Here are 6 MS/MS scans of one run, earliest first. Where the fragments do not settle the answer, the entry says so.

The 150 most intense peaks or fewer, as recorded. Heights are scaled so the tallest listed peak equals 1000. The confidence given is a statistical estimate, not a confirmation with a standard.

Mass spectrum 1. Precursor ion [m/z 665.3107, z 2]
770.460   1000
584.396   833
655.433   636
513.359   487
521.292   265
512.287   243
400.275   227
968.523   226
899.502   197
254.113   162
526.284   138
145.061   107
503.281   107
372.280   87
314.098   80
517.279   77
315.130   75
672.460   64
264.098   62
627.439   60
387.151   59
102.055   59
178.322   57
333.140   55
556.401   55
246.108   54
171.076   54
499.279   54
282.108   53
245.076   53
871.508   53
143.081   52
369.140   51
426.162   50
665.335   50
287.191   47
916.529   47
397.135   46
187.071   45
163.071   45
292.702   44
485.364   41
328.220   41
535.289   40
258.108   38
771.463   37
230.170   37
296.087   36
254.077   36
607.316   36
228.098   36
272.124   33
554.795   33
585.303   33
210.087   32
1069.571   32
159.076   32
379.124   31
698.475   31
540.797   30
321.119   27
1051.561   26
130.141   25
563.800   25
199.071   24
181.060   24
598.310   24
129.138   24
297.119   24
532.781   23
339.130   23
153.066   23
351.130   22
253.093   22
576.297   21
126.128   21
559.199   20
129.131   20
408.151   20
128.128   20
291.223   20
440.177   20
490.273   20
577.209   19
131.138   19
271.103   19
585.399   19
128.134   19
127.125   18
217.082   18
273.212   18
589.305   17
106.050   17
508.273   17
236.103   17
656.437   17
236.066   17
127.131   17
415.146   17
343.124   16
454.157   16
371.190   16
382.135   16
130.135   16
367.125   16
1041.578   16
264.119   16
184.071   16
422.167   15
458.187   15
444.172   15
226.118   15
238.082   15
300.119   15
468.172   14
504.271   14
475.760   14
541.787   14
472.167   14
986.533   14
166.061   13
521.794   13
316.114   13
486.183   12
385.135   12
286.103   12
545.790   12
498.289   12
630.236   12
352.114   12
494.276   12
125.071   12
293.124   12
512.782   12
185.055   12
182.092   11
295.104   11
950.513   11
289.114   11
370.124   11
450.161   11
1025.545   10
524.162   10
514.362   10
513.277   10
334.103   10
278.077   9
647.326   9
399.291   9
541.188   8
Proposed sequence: (tmt)-GILAADES(ph)TGS
ID confidence: 0.95
Monoisotopic mass: 1328.6064 Da
Error: +0.3 ppm
Bond coverage: 10 of 10
Cleavage: one end was not made by the enzyme
Assigned peaks:
- y1, 106.050
- y2, 163.071
- y3, 264.119
- b1, 287.191
- b2, 400.275
- b3, 513.359
- b4, 584.396
- b5, 655.433
- b6, 770.460
- b7, 899.502
- y2-H2O, 145.061
- y3-H2O, 246.108
- y4-H3PO4, 333.140
- y6-H3PO4, 577.209
- b8-H3PO4, 968.523
- b9-H3PO4, 1069.571
- a2, 372.280
- a3, 485.364
- a4, 556.401
- a5, 627.439
- a7, 871.508
- AA internal, 143.081
- TG internal, 159.076
- AD internal, 187.071
- DE-CO internal, 217.082
- DE internal, 245.076
- AAD internal, 258.108
- ADE internal, 316.114
- LAAD internal, 371.190
- AADE internal, 387.151
- immonium E, 102.055
- tag ion, 230.170
- reporter, 126.128
- reporter, 127.125
- reporter, 127.131
- reporter, 128.128
- reporter, 128.134
- reporter, 129.131
- reporter, 129.138
- reporter, 130.135
- reporter, 130.141
- reporter, 131.138
- b3 isotope, 514.362
- b4 isotope, 585.399
- b5 isotope, 656.437
- b6 isotope, 771.463

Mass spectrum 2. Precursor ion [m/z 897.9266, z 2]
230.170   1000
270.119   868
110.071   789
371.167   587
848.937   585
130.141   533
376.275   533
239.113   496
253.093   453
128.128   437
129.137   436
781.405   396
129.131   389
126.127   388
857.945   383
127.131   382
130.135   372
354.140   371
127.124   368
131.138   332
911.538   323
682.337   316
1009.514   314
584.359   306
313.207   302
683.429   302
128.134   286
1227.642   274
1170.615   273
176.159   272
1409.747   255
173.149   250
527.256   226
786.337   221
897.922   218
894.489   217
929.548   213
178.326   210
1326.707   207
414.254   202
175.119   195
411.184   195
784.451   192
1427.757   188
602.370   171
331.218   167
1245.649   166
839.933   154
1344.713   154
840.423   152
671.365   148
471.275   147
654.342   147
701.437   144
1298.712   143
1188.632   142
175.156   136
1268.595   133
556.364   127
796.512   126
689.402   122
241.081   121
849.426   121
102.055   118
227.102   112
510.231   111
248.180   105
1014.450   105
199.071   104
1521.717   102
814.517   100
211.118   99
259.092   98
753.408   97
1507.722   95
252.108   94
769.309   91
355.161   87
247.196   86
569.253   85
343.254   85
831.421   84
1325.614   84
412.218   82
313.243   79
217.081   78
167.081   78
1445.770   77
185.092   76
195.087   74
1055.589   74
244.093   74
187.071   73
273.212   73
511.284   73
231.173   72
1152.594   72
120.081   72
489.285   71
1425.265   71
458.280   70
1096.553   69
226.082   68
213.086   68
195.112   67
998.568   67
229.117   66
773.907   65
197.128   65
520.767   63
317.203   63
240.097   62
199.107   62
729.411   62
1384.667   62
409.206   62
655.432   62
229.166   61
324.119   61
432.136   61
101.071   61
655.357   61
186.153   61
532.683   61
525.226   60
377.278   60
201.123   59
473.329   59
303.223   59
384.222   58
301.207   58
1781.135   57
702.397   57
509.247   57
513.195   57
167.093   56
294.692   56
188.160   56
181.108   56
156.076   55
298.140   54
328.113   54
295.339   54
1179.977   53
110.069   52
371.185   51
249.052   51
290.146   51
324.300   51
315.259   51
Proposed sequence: (tmt)-T(ph)TGIVLDSGDGVTHN
ID confidence: 0.60
Other possibilities: (tmt)-TT(ph)GIVLDSGDGVTHN (0.35)
Assigned peaks (best match):
- y2, 270.119
- y3, 371.167
- y5, 527.256
- y8, 786.337
- y10, 1014.450
- y14, 1384.667
- b1, 411.184
- b3, 569.253
- b4, 682.337
- b5, 781.405
- b6, 894.489
- b7, 1009.514
- b8, 1096.553
- b10, 1268.595
- b11, 1325.614
- y2-H2O, 252.108
- y2-NH3, 253.093
- y3-NH3, 354.140
- y5-H2O, 509.247
- y5-NH3, 510.231
- y8-NH3, 769.309
- b2-H3PO4, 414.254
- b3-H3PO4, 471.275
- b4-H3PO4, 584.359
- b5-H3PO4, 683.429
- b6-H3PO4, 796.512
- b7-H3PO4, 911.538
- b8-H3PO4, 998.568
- b9-H3PO4, 1055.589
- b10-H3PO4, 1170.615
- b11-H3PO4, 1227.642
- b12-H3PO4, 1326.707
- b13-H3PO4, 1427.757
- b13-H2O, 1507.722
- a4, 654.342
- a5, 753.408
- p-H3PO4++, 848.937
- p++, 897.922
- VT internal, 201.123
- TH-CO internal, 211.118
- LD internal, 229.117
- TH internal, 239.113
- immonium H, 110.071
- tag ion, 230.170
- reporter, 126.127
- reporter, 127.124
- reporter, 127.131
- reporter, 128.128
- reporter, 128.134
- reporter, 129.131
- reporter, 129.137
- reporter, 130.135
- reporter, 130.141
- reporter, 131.138
- tag ion isotope, 231.173

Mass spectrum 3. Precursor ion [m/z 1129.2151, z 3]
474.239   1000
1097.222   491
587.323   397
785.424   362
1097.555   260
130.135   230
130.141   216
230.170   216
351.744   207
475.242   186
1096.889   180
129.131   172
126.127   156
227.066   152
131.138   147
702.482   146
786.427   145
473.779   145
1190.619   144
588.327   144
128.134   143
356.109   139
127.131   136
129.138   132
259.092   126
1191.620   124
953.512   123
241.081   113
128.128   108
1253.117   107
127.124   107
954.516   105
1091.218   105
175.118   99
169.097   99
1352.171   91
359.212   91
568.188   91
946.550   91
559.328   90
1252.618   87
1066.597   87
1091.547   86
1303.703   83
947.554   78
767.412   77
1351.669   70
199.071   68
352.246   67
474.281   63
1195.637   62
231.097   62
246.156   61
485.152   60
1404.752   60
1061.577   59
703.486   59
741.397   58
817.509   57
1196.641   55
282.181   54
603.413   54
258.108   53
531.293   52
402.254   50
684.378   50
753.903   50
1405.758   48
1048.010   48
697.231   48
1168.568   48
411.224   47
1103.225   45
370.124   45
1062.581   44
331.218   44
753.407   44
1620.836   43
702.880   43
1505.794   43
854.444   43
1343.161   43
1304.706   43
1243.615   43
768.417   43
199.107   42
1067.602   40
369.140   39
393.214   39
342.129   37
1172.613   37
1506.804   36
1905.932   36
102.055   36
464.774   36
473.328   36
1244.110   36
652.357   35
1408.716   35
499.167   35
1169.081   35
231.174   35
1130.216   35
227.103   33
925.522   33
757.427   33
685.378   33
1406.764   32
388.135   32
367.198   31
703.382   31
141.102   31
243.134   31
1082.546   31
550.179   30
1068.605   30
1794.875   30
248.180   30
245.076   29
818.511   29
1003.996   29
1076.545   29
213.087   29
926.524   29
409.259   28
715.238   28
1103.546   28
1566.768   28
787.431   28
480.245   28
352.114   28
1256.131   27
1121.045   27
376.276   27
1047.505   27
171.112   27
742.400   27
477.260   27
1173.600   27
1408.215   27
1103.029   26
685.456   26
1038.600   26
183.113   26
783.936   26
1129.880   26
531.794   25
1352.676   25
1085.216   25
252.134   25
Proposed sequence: (tmt)-EN(deam)IPT(ph)PALESTESSNTTIEDEDVK(tmt)AR
ID confidence: 0.90
Monoisotopic mass: 3384.6227 Da
Error: +0.2 ppm
Bond coverage: 15 of 25
From protein: Calcium/calmodulin-dependent protein kinase II, delta (Camk2d, F6RWZ9)
Assigned peaks:
- y1, 175.118
- y2, 246.156
- y3, 603.413
- y4, 702.482
- y4++, 351.744
- y5, 817.509
- y5++, 409.259
- y6, 946.550
- y6++, 473.779
- y7, 1061.577
- y7++, 531.293
- y8, 1190.619
- y9, 1303.703
- y9++, 652.357
- y10, 1404.752
- y10++, 702.880
- y11, 1505.794
- y11++, 753.407
- b1, 359.212
- b2, 474.239
- b3, 587.323
- b4, 684.378
- y4-NH3, 685.456
- y6-H2O++, 464.774
- y8-H2O, 1172.613
- y8-NH3, 1173.600
- y15-NH3, 1905.932
- y16-NH3++, 1003.996
- y17-NH3++, 1047.505
- y19-NH3++, 1168.568
- y21-NH3++, 1252.618
- b5-H3PO4, 767.412
- a1, 331.218
- a3, 559.328
- PA-CO internal, 141.102
- PA internal, 169.097
- TE-H2O internal, 213.087
- ED-H2O internal, 227.066
- TE internal, 231.097
- LE internal, 243.134
- ED internal, 245.076
- PAL internal, 282.181
- PALE internal, 411.224
- immonium E, 102.055
- tag ion, 230.170
- reporter, 126.127
- reporter, 127.124
- reporter, 127.131
- reporter, 128.128
- reporter, 128.134
- reporter, 129.131
- reporter, 129.138
- reporter, 130.135
- reporter, 130.141
- reporter, 131.138
- tag ion isotope, 231.174
- y4++ isotope, 352.246
- y6++ isotope, 474.281
- b2 isotope, 475.242
- y7++ isotope, 531.794
- b3 isotope, 588.327
- b4 isotope, 685.378
- y10++ isotope, 703.382
- y4 isotope, 703.486
- y11++ isotope, 753.903
- b5-H3PO4 isotope, 768.417
- y5 isotope, 818.511
- y6 isotope, 947.554
- y17-NH3++ isotope, 1048.010
- y7 isotope, 1062.581
- y8 isotope, 1191.620
- y21-NH3++ isotope, 1253.117
- y9 isotope, 1304.706
- y10 isotope, 1405.758
- y10 2nd isotope, 1406.764
- y11 isotope, 1506.804

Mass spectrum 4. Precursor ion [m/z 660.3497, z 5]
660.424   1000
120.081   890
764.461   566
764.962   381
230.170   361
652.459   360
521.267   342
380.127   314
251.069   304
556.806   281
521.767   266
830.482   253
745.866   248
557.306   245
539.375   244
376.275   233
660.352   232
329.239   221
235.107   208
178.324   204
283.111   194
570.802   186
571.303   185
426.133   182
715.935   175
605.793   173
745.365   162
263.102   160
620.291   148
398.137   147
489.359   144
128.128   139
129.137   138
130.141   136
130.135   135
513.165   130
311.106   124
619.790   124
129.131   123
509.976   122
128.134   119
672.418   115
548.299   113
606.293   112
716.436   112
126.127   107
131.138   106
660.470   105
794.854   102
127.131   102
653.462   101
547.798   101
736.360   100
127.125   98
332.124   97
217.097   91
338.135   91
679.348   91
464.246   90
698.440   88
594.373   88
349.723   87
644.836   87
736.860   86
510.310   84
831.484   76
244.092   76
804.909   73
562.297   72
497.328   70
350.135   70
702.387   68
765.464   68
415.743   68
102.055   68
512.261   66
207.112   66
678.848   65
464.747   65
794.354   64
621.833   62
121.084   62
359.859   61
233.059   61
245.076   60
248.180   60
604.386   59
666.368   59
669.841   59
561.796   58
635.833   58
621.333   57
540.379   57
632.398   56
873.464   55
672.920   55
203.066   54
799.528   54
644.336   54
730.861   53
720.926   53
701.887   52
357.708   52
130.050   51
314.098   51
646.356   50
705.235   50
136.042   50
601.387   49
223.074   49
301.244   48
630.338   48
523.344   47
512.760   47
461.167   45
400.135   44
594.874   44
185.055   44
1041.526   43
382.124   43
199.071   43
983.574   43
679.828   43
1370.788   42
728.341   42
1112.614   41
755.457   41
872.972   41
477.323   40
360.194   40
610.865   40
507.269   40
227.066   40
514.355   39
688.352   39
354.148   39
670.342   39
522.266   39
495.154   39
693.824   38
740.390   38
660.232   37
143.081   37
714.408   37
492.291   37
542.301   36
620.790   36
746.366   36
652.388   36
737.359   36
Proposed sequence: (tmt)-VPLLFS(ph)DEEDSEVPSGVK(tmt)PEDLK(tmt) via the M+1 peak
ID confidence: 0.95
Monoisotopic mass: 3295.7085 Da
Bond coverage: 12 of 22
From protein: WASH complex subunit 2 (Washc2, Q6PGL7)
Assigned peaks:
- y1, 376.275
- y2, 489.359
- y3, 604.386
- y5, 830.482
- y5++, 415.743
- y6++, 594.373
- y8++, 672.418
- y9++, 715.935
- y10++, 764.461
- y10+++, 509.976
- b1, 329.239
- b3, 539.375
- b4, 652.459
- b5, 799.528
- y10-H2O++, 755.457
- b7-H3PO4, 983.574
- b8-H3PO4, 1112.614
- a1, 301.244
- GVK(tmt) internal, 514.355
- SGVK(tmt) internal, 601.387
- PSGVK(tmt) internal, 698.440
- immonium E, 102.055
- immonium F, 120.081
- tag ion, 230.170
- reporter, 126.127
- reporter, 127.125
- reporter, 127.131
- reporter, 128.128
- reporter, 128.134
- reporter, 129.131
- reporter, 129.137
- reporter, 130.135
- reporter, 130.141
- reporter, 131.138
- immonium F isotope, 121.084
- y10+++ isotope, 510.310
- b3 isotope, 540.379
- y6++ isotope, 594.874
- b4 isotope, 653.462
- y8++ isotope, 672.920
- y9++ isotope, 716.436
- y10++ isotope, 764.962
- y10++ 2nd isotope, 765.464
- y5 isotope, 831.484

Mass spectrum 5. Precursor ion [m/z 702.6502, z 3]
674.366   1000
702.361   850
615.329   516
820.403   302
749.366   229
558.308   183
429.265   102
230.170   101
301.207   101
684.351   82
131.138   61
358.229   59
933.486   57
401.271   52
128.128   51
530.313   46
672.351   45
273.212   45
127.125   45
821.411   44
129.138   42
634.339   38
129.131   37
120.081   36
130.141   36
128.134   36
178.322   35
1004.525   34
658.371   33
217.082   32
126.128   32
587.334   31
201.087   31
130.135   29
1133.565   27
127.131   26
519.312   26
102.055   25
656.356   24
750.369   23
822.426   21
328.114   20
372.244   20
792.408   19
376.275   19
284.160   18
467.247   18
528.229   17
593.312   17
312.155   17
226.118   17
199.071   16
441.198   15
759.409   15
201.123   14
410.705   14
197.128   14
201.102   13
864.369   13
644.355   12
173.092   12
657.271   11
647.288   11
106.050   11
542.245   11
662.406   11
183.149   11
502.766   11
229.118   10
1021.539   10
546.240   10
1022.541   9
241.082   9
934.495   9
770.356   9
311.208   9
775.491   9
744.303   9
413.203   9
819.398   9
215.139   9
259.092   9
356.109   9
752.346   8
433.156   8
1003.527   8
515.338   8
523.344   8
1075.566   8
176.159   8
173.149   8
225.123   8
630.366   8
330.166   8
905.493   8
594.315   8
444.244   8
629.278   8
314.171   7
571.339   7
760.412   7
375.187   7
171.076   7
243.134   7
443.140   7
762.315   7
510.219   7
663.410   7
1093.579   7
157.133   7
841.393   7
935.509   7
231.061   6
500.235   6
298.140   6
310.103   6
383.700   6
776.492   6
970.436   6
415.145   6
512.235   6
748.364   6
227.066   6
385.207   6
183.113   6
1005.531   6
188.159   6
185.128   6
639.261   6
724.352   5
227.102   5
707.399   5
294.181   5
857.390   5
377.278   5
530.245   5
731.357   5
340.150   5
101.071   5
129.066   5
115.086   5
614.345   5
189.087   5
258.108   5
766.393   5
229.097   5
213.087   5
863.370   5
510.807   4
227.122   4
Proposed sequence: (tmt)-AAFDDAIAELDT(ph)LSEES
ID confidence: 0.70
Other possibilities: (tmt)-AAFDDAIAELDTLS(ph)EES (0.25)
From protein: 14-3-3 protein epsilon (Ywhae, P62259)
Assigned peaks (best match):
- y1, 106.050
- b1, 301.207
- b2, 372.244
- b3, 519.312
- b4, 634.339
- b5, 749.366
- b6, 820.403
- b7, 933.486
- b8, 1004.525
- b9, 1133.565
- y2-H2O, 217.082
- y4-H2O, 433.156
- y5-H2O, 546.240
- y6-H3PO4, 647.288
- y7-H3PO4, 762.315
- b5-H2O, 731.357
- a1, 273.212
- a6, 792.408
- a7, 905.493
- LSE-H2O internal, 312.155
- IAE internal, 314.171
- LSE internal, 330.166
- AIAE internal, 385.207
- immonium E, 102.055
- immonium F, 120.081
- tag ion, 230.170
- reporter, 126.128
- reporter, 127.125
- reporter, 127.131
- reporter, 128.128
- reporter, 128.134
- reporter, 129.131
- reporter, 129.138
- reporter, 130.135
- reporter, 130.141
- reporter, 131.138
- b5 isotope, 750.369
- b6 isotope, 821.411
- b7 isotope, 934.495
- b8 isotope, 1005.531

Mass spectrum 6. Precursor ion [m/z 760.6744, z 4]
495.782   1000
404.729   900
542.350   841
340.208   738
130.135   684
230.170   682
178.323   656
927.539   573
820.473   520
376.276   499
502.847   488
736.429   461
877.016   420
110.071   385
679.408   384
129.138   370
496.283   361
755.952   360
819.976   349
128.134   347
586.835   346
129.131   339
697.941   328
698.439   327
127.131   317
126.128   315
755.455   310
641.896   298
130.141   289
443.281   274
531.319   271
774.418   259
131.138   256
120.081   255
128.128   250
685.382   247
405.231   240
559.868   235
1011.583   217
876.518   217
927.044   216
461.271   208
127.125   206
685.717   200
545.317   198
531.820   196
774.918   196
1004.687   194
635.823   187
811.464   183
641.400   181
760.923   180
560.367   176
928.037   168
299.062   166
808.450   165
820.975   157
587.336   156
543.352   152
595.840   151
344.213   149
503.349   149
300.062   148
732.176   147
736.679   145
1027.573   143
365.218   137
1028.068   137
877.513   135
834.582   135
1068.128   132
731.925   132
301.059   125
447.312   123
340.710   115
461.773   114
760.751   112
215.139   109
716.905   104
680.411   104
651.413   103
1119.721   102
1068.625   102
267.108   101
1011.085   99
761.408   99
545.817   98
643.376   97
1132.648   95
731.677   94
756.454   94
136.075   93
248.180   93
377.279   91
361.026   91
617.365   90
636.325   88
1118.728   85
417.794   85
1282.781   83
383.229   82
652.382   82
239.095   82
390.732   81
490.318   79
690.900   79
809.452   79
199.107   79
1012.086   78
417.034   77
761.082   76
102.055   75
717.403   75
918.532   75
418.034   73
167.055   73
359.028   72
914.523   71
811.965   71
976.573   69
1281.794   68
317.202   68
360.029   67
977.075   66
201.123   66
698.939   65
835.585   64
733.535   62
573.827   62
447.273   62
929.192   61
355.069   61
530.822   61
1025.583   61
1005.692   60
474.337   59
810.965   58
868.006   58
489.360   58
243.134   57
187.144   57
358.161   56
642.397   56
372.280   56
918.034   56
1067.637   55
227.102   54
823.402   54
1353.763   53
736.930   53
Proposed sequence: (tmt)-NVVHQ(deam)LS(ph)VTLEDLYNGITK(tmt)K(tmt)
ID confidence: 0.90
Monoisotopic mass: 3038.6662 Da
Error: +0.8 ppm
Bond coverage: 19 of 19
From protein: DnaJ homolog subfamily A member 4 (Dnaja4, Q9JMC3)
Assigned peaks:
- y1, 376.276
- y2, 733.535
- y3, 834.582
- y3++, 417.794
- y4++, 474.337
- y5, 1004.687
- y5++, 502.847
- y6, 1118.728
- y6++, 559.868
- y7, 1281.794
- y7++, 641.400
- y8++, 697.941
- y9++, 755.455
- y10++, 819.976
- y11++, 876.518
- y12++, 927.044
- y13++, 976.573
- b1, 344.213
- b2, 443.281
- b3, 542.350
- b4, 679.408
- b4++, 340.208
- b5, 808.450
- b5++, 404.729
- b6++, 461.271
- b12++, 823.402
- y10-H2O++, 810.965
- y10-NH3++, 811.464
- y11-NH3++, 868.006
- y12-H2O++, 918.034
- y12-NH3++, 918.532
- y14-H3PO4++, 1011.085
- y15-H3PO4++, 1067.637
- b7-H3PO4++, 495.782
- b8-H3PO4++, 545.317
- b9-H3PO4++, 595.840
- b9-H2O++, 635.823
- b10-H3PO4++, 652.382
- b11-H3PO4++, 716.905
- b12-H3PO4++, 774.418
- a4, 651.413
- TL-CO internal, 187.144
- VT internal, 201.123
- TL internal, 215.139
- Q(deam)L internal, 243.134
- HQ(deam) internal, 267.108
- LED internal, 358.161
- immonium E, 102.055
- immonium H, 110.071
- immonium Y, 136.075
- tag ion, 230.170
- reporter, 126.128
- reporter, 127.125
- reporter, 127.131
- reporter, 128.128
- reporter, 128.134
- reporter, 129.131
- reporter, 129.138
- reporter, 130.135
- reporter, 130.141
- reporter, 131.138
- b4++ isotope, 340.710
- y1 isotope, 377.279
- b5++ isotope, 405.231
- b6++ isotope, 461.773
- b7-H3PO4++ isotope, 496.283
- y5++ isotope, 503.349
- b3 isotope, 543.352
- b8-H3PO4++ isotope, 545.817
- y6++ isotope, 560.367
- b9-H2O++ isotope, 636.325
- b4 isotope, 680.411
- y8++ isotope, 698.439
- y8++ 2nd isotope, 698.939
- b11-H3PO4++ isotope, 717.403
- y9++ isotope, 755.952
- y9++ 2nd isotope, 756.454
- b12-H3PO4++ isotope, 774.918
- b5 isotope, 809.452
- y10-NH3++ isotope, 811.965
- y10++ isotope, 820.473
- y10++ 2nd isotope, 820.975
- y3 isotope, 835.585
- y11++ isotope, 877.016
- y11++ 2nd isotope, 877.513
- y13++ isotope, 977.075
- y5 isotope, 1005.692
- y14-H3PO4++ isotope, 1011.583
- y14-H3PO4++ 2nd isotope, 1012.086

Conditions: Species sampled: Mus musculus. Experimental condition: strain: C57BL/6J; material: quadriceps muscle; extract: TiO2 phosphopeptide enrichment (acetyl-lysine flow-through); sex: female; mixed groups: young, aged, aged + Corylin, pooled reference. The digest was prepared with trypsin. Acquisition was done on Orbitrap Fusion Lumos.